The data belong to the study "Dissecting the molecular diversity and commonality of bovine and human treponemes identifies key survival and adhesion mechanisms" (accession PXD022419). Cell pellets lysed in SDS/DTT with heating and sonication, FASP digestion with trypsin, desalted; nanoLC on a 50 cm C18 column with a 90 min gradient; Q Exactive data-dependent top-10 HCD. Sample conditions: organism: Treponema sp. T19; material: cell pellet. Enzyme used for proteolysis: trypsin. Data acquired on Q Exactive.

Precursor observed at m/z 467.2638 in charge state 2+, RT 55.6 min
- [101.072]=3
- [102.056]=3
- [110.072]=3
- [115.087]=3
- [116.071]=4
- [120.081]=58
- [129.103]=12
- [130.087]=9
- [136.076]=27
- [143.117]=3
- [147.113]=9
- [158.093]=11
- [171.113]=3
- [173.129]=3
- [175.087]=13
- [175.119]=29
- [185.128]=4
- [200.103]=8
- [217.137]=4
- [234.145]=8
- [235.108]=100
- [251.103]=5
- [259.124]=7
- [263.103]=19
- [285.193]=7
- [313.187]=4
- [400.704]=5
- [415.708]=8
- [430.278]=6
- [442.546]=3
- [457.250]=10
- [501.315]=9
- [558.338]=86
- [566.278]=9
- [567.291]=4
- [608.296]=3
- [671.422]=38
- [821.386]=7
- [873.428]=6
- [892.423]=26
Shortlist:
1) DFIGAALAR	confident, 99%
Modified residues: none
Molecular formula: C42H68N12O12
Monoisotopic mass: 932.5080 Da
Precursor mass error: +5.4 ppm
Bonds covered: 5 of 8
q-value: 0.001
Neutral mass: 932.513 Da
Fragment ions:
* 175.119 = y1
* 430.278 = y4
* 501.315 = y5
* 558.338 = y6
* 671.422 = y7
* 263.103 = b2
* 158.093 = y1-17
* 235.108 = a2
* 143.117 = internal-IG-28
* 171.113 = internal-IG
* 185.128 = internal-AL
* 200.103 = internal-GAA
* 313.187 = internal-IGAA
* 120.081 = immonium F